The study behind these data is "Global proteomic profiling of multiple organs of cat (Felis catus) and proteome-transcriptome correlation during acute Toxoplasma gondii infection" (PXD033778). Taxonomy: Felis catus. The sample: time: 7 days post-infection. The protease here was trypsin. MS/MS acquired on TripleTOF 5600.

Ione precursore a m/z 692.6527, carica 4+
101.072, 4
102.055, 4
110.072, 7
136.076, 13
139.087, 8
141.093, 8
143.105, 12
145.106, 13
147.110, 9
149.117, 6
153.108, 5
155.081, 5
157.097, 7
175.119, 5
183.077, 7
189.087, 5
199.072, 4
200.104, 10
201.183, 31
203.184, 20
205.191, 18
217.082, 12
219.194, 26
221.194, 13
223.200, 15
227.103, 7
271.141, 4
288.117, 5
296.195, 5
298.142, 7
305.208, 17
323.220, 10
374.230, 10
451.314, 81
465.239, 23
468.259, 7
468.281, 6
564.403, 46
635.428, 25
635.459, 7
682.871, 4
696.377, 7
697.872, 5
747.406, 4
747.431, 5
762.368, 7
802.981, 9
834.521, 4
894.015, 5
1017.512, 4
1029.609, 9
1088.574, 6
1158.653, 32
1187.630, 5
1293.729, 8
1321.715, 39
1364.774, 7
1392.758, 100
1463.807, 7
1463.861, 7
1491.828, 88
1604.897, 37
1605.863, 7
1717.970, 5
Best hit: [iTRAQ8plex]-YK[iTRAQ8plex]EEYAVLISEAQAIK[iTRAQ8plex] (confidence 99%)
PTMs: an iTRAQ 8-plex tag on the N-terminus, an iTRAQ 8-plex tag on K2 and an iTRAQ 8-plex tag on K16
Chemical formula: C106[13C]21H207N28[15N]3O36
Calculated mass: 2766.5936 Da
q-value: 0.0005
From protein: AAA+ ATPase domain-containing protein (DYNC1H1, A0ABI7XU61)
Protein's organism: Felis catus
Ions assigned:
451.314,y1
564.403,y2
635.428,y3
834.521,y5
468.281,b1
1029.609,b3
1158.653,b4
1321.715,b5
1392.758,b6
1491.828,b7
1604.897,b8
1717.970,b9
894.015,b10-H2O^2
189.087,int SE-CO
200.104,int AQ
217.082,int SE
288.117,int SEA
102.055,immonium E
136.076,immonium Y
305.208,whole tag